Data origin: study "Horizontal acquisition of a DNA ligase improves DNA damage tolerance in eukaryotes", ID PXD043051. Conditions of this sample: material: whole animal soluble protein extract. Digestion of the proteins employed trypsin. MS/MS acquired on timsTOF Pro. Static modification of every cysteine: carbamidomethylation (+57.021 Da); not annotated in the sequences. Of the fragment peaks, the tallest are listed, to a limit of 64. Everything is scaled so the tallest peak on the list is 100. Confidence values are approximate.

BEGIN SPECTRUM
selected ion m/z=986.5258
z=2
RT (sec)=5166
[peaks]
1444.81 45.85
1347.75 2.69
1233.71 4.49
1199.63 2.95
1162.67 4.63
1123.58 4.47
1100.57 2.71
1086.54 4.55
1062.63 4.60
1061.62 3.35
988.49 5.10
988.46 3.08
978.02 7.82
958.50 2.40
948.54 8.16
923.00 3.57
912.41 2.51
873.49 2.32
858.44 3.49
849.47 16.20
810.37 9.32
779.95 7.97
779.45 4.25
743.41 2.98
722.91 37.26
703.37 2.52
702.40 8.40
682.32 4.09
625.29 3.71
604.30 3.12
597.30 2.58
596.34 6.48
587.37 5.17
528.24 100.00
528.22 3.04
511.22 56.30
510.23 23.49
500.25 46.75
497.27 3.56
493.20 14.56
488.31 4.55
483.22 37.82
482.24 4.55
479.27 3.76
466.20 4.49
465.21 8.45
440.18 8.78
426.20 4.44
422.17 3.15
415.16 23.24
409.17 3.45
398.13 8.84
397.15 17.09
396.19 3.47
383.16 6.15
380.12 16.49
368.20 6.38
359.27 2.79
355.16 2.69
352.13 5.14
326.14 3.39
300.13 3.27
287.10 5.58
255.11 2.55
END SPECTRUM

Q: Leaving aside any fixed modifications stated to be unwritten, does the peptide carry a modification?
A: Nope.

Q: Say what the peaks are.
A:
| m/z | ion |
|---|---|
| 359.27 | y3 |
| 488.31 | y4 |
| 587.37 | y5 |
| 702.40 | y6 |
| 849.47 | y7 |
| 948.54 | y8 |
| 1061.62 | y9 |
| 1162.67 | y10 |
| 1233.71 | y11 |
| 1347.75 | y13 |
| 1444.81 | y14 |
| 722.91 | y14^2 |
| 779.45 | y15^2 |
| 300.13 | b4 |
| 415.16 | b5 |
| 528.24 | b6 |
| 625.29 | b7 |
| 682.32 | b8 |
| 810.37 | b10 |
| 1123.58 | b13 |
| 397.15 | b5-18 |
| 398.13 | b5-17 |
| 510.23 | b6-18 |
| 511.22 | b6-17 |
| 500.25 | a6 |
| 597.30 | a7 |
| 978.02 | precursor-17^2 |
| 287.10 | internal-GND |
| 497.27 | internal-PGGATL |
| 779.95 | y15^2 M+1 |

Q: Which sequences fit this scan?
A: GAGNDIPGGATLVFDVELVK - 0.99

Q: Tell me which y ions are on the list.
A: y3, y4, y5, y6, y7, y8, y9, y10, y11, y13, y14 and y15.